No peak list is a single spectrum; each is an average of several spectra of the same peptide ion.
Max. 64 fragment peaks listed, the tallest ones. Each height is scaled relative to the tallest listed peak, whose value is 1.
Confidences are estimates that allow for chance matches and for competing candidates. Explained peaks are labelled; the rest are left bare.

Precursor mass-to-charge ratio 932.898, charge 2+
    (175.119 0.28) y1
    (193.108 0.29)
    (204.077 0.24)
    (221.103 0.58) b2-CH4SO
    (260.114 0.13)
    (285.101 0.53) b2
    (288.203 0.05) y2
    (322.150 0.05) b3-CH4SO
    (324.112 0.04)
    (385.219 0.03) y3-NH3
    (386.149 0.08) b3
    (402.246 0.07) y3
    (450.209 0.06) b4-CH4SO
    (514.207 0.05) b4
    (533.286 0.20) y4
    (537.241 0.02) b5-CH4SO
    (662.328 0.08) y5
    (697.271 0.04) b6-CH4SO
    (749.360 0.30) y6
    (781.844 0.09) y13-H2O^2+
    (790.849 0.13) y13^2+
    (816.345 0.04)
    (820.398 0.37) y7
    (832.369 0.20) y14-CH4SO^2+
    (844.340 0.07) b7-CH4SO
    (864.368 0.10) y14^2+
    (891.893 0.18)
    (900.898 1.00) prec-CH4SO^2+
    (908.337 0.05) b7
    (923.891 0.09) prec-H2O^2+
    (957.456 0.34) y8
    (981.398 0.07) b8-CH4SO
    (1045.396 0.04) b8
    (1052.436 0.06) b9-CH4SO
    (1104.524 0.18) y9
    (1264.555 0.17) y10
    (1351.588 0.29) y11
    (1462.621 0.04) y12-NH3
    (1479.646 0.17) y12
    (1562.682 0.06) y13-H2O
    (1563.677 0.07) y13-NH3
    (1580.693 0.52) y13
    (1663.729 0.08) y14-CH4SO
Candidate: HM(ox)TQSC(cam)FHASEMNLR, probability 99%
Modifications: oxidation on M2 and carbamidomethylation on C6
Elemental formula: C75H117N25O25S3
Calculated mass: 1863.7815 Da
Explained intensity: 88%
Order not fixed by the main ion series: none

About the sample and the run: Species of origin: Escherichia coli. The experiment used HCD for fragmentation.